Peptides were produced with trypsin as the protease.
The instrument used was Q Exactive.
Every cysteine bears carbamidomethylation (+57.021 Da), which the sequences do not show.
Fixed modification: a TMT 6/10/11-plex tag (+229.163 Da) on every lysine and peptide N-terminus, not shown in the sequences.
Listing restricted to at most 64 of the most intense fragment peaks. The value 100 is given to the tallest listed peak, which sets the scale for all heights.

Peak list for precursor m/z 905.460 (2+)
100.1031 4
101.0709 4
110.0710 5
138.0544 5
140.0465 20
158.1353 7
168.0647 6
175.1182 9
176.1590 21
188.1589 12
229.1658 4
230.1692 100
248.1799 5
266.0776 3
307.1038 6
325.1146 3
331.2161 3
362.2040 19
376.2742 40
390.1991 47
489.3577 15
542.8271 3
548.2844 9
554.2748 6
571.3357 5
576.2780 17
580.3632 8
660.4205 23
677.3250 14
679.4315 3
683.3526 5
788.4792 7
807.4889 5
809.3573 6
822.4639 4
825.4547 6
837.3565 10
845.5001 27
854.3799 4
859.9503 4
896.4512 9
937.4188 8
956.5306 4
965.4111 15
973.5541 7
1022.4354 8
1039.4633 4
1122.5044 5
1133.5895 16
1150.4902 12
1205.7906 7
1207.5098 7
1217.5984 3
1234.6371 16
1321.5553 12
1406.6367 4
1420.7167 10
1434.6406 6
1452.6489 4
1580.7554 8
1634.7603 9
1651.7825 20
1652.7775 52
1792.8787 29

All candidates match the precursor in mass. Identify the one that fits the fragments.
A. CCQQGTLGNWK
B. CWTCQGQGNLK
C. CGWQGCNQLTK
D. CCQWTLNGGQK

B.

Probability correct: 0.99
Matched peaks: 376.2742 -> y1; 489.3577 -> y2; 660.4205 -> y4; 788.4792 -> y5; 845.5001 -> y6; 973.5541 -> y7; 1133.5895 -> y8; 1234.6371 -> y9; 1420.7167 -> y10; 390.1991 -> b1; 576.2780 -> b2; 677.3250 -> b3; 837.3565 -> b4; 965.4111 -> b5; 1022.4354 -> b6; 1150.4902 -> b7; 1207.5098 -> b8; 1321.5553 -> b9; 1434.6406 -> b10; 956.5306 -> y7-NH3; 1217.5984 -> y9-NH3; 362.2040 -> a1; 548.2844 -> a2; 809.3573 -> a4; 937.4188 -> a5; 1122.5044 -> a7; 1406.6367 -> a10; 896.4512 -> parent-H2O(2+); 101.0709 -> immonium Q; 230.1692 -> cleaved tag